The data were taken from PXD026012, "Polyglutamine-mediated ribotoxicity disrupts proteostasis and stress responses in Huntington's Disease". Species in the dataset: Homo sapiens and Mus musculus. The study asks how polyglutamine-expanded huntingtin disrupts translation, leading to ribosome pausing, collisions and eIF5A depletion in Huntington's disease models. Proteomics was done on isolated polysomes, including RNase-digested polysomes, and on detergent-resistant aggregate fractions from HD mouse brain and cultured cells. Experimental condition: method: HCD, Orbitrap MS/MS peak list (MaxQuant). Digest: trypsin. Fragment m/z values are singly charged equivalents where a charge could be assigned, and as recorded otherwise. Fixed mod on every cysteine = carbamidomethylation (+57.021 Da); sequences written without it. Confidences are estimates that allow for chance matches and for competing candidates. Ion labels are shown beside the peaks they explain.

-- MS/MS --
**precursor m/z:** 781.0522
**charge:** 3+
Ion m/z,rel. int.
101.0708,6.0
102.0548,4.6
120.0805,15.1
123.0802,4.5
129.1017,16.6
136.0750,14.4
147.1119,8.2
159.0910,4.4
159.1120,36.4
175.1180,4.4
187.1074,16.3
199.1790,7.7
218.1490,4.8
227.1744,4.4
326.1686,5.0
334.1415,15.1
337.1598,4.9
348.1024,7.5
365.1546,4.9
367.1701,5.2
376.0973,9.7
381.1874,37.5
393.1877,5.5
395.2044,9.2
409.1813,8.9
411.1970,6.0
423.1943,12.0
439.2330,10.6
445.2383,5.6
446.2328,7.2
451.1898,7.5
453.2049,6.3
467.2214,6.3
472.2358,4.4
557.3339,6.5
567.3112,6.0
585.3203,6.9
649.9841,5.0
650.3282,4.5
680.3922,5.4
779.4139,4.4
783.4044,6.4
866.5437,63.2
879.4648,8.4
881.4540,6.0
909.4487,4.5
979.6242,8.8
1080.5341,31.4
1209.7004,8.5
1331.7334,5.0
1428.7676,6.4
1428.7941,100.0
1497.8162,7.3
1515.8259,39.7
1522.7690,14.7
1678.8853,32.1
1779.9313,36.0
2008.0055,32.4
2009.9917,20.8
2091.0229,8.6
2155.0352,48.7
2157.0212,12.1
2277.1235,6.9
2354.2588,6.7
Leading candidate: unassigned
Measured neutral mass: 2340.135 Da